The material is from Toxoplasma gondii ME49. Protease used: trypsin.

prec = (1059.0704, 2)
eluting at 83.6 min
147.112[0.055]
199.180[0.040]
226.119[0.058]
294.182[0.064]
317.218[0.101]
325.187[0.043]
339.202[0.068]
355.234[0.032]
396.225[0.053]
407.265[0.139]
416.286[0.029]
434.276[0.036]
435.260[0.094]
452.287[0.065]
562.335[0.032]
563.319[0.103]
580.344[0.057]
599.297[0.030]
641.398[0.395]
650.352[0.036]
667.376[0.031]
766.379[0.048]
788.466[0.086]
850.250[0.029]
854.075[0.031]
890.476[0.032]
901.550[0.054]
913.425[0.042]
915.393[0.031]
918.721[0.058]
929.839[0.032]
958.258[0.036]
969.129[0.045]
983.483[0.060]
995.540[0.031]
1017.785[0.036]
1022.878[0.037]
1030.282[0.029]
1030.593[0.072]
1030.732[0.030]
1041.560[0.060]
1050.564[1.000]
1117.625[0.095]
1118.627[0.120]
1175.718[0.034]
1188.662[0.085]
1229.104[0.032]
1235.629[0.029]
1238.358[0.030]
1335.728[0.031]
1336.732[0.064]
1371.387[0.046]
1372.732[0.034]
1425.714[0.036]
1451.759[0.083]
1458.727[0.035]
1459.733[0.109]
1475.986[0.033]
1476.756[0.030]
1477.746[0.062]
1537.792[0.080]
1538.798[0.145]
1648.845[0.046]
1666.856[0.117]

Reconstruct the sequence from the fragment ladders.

Converting the precursor at m/z 1059.0704 (2+) to neutral mass gives 2116.126 Da.

From a start of water plus a proton (19.018), the y ions read from the C-terminal end:
y1 147.112: +128.094 = K
y3 317.218: +170.106 = a gap that may be A + V, or G + L/I (this step gives no order)
y4 416.286: +99.068 = V
y? 641.398: +225.112 = a gap that may be P + Q (this step gives no order)
y? 788.466: +147.068 = F
y? 901.550: +113.084 = L/I
y? 1030.593: +129.043 = E
y? 1117.625: +87.032 = S
y? 1188.662: +71.037 = A
y? 1335.728: +147.066 = F
y? 1537.792: +202.064 = a gap that may be A + M, or D + S (this step gives no order)
Between the last y ion and the whole peptide (MH+): 579.34 = a stretch that the mass alone does not identify

Here is the b series, read from the N-terminus and starting from a proton (1.007):
b2 226.119: +225.112 = a gap that may be P + Q (this step gives no order)
b3 339.202: +113.083 = L/I
b4 452.287: +113.085 = L/I
b5 580.344: +128.057 = Q
b6 667.376: +87.032 = S

Joining the ladders at b 667.376 and y 1335.728: 115.04 = D

Result: (225.112 Da)LLQSDFASELF(225.112 Da)V(170.106 Da)K, incomplete where a mass is shown. L = Leu or Ile.

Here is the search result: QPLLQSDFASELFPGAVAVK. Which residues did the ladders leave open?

225.112 Da is QP, whose residues add up to 225.111.
225.112 Da is PGA, whose residues add up to 225.111.
170.106 Da is AV, whose residues add up to 170.106.
The peptide's calculated mass is 2116.120 Da.

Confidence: very strong, 99%
Interpreted peaks:
147.112	y_1
317.218	y_3
416.286	y_4
641.398	y_7
788.466	y_8
901.550	y_9
1030.593	y_10
1117.625	y_11
1188.662	y_12
1335.728	y_13
1537.792	y_15
226.119	b_2
339.202	b_3
452.287	b_4
580.344	b_5
667.376	b_6
434.276	b_4-H2O
435.260	b_4-NH3
562.335	b_5-H2O
563.319	b_5-NH3
650.352	b_6-NH3
983.483	b_9-NH3
1458.727	b_13-H2O
325.187	int(PGAV)
355.234	int(LLQ)
396.225	int(PGAVA)
1118.627	y_11 M+1
1538.798	y_15 M+1